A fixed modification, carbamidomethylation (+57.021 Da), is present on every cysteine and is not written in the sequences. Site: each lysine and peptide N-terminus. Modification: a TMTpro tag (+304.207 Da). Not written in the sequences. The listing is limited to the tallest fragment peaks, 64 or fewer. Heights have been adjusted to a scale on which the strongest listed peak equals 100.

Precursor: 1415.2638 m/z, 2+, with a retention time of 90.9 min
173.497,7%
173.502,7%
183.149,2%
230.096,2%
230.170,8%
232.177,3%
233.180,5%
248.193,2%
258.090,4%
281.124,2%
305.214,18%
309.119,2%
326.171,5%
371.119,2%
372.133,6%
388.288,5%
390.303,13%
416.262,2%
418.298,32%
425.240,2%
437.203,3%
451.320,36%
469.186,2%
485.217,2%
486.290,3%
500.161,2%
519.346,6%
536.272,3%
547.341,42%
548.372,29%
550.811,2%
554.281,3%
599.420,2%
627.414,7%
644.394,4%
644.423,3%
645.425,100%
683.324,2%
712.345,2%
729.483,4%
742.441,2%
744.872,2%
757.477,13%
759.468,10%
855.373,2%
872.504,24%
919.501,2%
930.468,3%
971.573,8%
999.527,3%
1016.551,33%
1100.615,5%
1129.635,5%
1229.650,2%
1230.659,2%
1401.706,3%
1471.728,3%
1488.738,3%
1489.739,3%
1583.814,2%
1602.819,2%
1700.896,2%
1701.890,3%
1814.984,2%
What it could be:
- IEPIDVEEGDSIVLPCNPPK, probability 99%
Modifications: only the fixed ones
Elemental formula: C113[13C]14H207N25[15N]4O40S
Monoisotopic mass: 2828.5127 Da
Error: +0.1 ppm
Bonds covered: 17 of 19
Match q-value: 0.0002
Measured neutral mass: 2828.513 Da
Order taken from the database: G9-D10, I12-V13
Ion assignments: [(645.425, "y3"), (547.341, "b2"), (451.320, "y1"), (1016.551, "y6"), (418.298, "b1"), (548.372, "y2"), (872.504, "b5"), (305.214, "tag ion"), (390.303, "a1"), (757.477, "b4"), (759.468, "y4"), (971.573, "b6"), (627.414, "y3-18"), (372.133, "internal PCN"), (519.346, "a2"), (326.171, "internal PID"), (1129.635, "y7"), (1100.615, "b7"), (258.090, "internal PC"), (644.394, "b3"), (729.483, "a4"), (1401.706, "b10"), (1489.739, "b11 M+1"), (1701.890, "b13 M+1"), (554.281, "internal PIDVE"), (999.527, "y6-17"), (1488.738, "b11"), (742.441, "y4-17"), (1230.659, "b8 M+1"), (919.501, "y5"), (425.240, "internal PIDV"), (485.217, "internal LPCN"), (683.324, "internal PIDVEE"), (1229.650, "b8"), (1700.896, "b13"), (1583.814, "b12-18"), (469.186, "internal PCNP"), (230.096, "internal PC-28")]

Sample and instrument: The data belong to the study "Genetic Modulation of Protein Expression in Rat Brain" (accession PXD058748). The origin of the sample is Rattus norvegicus. Recorded for this sample: material: whole brain. Proteolysis: trypsin. MS2 spectra: HCD, acquired on Orbitrap Fusion.